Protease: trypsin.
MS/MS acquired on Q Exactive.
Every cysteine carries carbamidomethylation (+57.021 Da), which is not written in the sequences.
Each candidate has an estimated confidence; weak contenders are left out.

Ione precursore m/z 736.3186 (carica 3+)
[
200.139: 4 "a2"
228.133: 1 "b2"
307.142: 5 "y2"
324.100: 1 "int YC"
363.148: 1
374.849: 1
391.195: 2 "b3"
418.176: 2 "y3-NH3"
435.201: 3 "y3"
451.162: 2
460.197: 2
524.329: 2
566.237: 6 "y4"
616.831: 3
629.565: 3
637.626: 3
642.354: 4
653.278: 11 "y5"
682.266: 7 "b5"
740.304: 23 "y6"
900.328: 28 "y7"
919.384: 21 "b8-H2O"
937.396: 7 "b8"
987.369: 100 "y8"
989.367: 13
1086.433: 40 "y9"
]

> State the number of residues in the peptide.
Its length is 19 residues.

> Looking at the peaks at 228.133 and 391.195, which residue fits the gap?
With a residue mass of 163.063, tyrosine (Y) matches the gap of 163.062.

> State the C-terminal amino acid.
It is lysine (K).

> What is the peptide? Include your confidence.
NLYCMPASLAVSCSSMQCK
Probability: 99%